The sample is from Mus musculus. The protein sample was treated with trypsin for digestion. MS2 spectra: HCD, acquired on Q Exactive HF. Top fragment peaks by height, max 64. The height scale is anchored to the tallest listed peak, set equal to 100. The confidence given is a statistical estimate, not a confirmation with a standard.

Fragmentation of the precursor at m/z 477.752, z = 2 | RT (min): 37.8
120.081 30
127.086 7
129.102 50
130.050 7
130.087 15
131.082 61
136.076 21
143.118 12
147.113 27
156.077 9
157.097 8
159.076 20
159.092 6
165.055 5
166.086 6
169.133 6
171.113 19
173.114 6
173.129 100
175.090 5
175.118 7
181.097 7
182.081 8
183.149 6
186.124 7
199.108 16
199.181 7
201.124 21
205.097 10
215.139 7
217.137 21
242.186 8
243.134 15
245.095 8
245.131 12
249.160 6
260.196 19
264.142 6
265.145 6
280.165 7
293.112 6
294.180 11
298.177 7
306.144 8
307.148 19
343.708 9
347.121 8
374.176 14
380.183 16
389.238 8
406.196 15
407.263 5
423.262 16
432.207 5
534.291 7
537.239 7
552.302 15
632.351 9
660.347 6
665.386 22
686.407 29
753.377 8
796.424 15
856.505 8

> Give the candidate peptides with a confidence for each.
SAMLEYLK [near certain]

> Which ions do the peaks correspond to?
y1-H2O: 129.102
y1-NH3: 130.087
a2: 131.082
Y immonium: 136.076
y1: 147.113
b2: 159.076
y2-H2O: 242.186
y2: 260.196
MLE internal: 374.176
LEY internal: 406.196
y3: 423.262
y4-H2O: 534.291
MLEY internal: 537.239
y4: 552.302
y5: 665.386
y6: 796.424

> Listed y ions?
y1, y2, y3, y4, y5 and y6.

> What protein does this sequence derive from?
Ezrin (Ezr, P26040), residues 186 to 193.

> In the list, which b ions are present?
b2.

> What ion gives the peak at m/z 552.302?
Identity of m/z 552.302: y4 - the last 4 residues (EYLK), charge 1+.